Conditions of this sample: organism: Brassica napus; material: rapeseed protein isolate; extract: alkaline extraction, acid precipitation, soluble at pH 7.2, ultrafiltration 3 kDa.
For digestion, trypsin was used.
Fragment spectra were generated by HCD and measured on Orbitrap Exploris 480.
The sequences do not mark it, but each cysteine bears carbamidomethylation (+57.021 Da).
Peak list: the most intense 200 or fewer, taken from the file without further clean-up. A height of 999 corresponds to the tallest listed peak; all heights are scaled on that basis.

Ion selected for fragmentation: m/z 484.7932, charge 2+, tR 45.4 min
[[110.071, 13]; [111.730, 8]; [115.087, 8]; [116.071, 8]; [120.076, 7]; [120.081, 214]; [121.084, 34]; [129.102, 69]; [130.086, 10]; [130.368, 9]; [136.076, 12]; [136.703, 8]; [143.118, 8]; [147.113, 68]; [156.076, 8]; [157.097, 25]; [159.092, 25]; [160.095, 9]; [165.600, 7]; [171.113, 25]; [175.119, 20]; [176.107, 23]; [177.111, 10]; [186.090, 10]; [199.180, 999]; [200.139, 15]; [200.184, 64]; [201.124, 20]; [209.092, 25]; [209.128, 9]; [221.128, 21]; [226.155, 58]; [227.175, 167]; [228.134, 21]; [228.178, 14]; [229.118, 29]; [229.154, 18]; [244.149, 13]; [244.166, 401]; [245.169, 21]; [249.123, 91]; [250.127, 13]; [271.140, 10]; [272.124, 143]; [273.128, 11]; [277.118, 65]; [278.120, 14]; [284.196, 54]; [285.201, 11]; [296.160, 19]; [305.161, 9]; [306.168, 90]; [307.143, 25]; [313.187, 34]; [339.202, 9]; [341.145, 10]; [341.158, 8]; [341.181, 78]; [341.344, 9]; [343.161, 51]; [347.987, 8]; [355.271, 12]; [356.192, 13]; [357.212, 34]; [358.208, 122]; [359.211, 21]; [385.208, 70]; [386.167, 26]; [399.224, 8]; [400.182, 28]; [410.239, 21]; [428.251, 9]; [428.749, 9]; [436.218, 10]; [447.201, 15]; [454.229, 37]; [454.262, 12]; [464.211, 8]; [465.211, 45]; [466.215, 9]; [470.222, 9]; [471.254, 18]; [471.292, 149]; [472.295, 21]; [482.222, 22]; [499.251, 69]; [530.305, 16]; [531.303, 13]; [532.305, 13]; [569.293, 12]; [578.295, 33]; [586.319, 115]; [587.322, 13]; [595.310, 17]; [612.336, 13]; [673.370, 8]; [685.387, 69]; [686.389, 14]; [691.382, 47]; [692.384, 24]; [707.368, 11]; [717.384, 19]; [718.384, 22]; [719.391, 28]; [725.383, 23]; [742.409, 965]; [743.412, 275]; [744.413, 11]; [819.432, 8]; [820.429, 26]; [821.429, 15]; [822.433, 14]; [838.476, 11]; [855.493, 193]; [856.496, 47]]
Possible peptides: {"IIGVDLNPK": 0.99}
Molecular formula: C44H77N11O13 | Calculated mass: 967.5702 Da | Bond coverage: 8 of 8 | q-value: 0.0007
Matched peaks:
a2: 199.180
y7: 742.409
y2: 244.166
y7 iso1: 743.412
y8: 855.493
b2: 227.175
y4: 471.292
internal GVD: 272.124
y3: 358.208
y5: 586.319
y3-17: 341.181
internal IGVD: 385.208
y1-18: 129.102
y6: 685.387
y1: 147.113
a2 iso1: 200.184
y2-18: 226.155
b3: 284.196
internal DLN: 343.161
y8 iso1: 856.496
internal DL: 229.118
internal IG: 171.113
internal GV: 157.097
y7-17: 725.383
y4 iso1: 472.295
internal LN: 228.134
y3 iso1: 359.211
y2 iso1: 245.169
internal DL-28: 201.124
internal LN-28: 200.139
y6 iso1: 686.389
b2 iso1: 228.178
y5 iso1: 587.322
y4-17: 454.262
y5-17: 569.293
b3 iso1: 285.201
y7 iso2: 744.413
internal GVD iso1: 273.128
y1-17: 130.086
y8^2: 428.251
y8^2 iso1: 428.749
internal IG-28: 143.118